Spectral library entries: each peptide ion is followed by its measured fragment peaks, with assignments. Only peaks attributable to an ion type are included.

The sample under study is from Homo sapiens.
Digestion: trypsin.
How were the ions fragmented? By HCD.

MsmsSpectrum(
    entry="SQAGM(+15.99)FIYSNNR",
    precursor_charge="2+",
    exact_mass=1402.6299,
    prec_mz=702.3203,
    x=[175.118, 199.071, 216.097, 276.100, 287.133, 403.206, 490.233, 653.297, 766.377, 913.453, 1053.507, 1060.476, 1117.518, 1124.540, 1188.544],
    rel_int=[5, 7, 74, 6, 14, 8, 30, 100, 43, 59, 30, 10, 44, 35, 37],
    assignment=["y1", "b2-NH3", "b2", "internal AGM(+15.99)", "b3", "y3", "y4", "y5", "y6", "y7", "y9-CH4SO", "y8", "y9", "y10-CH4SO", "y10"]
)
Confidence: secure